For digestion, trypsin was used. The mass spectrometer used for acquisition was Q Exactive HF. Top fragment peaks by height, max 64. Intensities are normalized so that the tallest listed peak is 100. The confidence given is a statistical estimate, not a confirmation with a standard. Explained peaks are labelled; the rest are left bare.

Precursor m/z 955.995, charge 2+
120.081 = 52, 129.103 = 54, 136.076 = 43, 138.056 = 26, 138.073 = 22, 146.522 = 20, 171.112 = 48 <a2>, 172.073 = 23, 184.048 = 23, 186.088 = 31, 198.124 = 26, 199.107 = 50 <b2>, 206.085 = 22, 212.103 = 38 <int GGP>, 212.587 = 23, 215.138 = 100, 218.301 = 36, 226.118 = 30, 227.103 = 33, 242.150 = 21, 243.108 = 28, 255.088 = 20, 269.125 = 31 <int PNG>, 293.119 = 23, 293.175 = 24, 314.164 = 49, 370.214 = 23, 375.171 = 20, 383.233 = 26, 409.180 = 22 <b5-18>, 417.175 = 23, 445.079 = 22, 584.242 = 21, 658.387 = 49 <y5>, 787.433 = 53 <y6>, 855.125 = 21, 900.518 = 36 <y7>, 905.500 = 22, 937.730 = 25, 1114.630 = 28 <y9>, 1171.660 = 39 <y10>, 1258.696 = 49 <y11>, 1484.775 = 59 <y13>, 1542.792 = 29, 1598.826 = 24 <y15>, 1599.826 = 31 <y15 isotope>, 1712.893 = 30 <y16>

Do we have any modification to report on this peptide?
No, there is none to report.

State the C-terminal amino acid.
E = glutamate.

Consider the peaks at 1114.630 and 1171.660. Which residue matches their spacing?
The difference is 57.030, which corresponds to glycine (G), residue mass 57.021.

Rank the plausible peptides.
1. TPNGGPESGTILELRLQE	99%

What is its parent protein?
O-methyltransferase xanE (xanE, Q4WED7, Aspergillus fumigatus), residues 414 to 431; the same sequence is also encoded elsewhere (other genes: 3).